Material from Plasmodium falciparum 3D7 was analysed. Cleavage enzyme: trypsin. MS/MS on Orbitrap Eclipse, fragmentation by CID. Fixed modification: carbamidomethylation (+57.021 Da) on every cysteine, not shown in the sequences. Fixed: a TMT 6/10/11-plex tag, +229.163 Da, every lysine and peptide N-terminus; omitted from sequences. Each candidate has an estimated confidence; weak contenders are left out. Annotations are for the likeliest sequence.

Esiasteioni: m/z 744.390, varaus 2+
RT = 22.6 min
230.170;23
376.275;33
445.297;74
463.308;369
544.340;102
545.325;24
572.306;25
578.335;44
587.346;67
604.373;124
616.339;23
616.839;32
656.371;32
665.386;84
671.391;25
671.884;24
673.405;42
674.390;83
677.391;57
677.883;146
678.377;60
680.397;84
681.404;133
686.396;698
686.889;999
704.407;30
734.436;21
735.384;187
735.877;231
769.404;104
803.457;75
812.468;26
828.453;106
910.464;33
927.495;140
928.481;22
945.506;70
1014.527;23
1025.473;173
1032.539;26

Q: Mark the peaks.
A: 376.275 is y1 +K | 463.308 is y2 +S | 578.335 is y3 +D | 734.436 is y4 +R | 587.346 is b3 +SNR | 1025.473 is b6 +S(ph)RD | 445.297 is y2-H2O | 803.457 is y5-H3PO4 | 656.371 is b4-H3PO4 | 812.468 is b5-H3PO4 | 927.495 is b6-H3PO4 | 1014.527 is b7-H3PO4 | 735.384 is parent-H2O++ | 735.877 is parent-NH3++ | 230.170 is tag ion

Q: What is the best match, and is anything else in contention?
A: SNRS(ph)RDSK (secure)

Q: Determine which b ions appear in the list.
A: b3 and b6.

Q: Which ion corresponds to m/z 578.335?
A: m/z 578.335 is identified as y3, representing the last 3 residues (DSK), charge 1+.

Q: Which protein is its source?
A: Nuclear polyadenylated RNA-binding protein NAB2, putative (PF3D7_0623100, C6KT67), residues 108 to 115.

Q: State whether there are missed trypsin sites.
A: Missed sites: 2, after R3 and R5.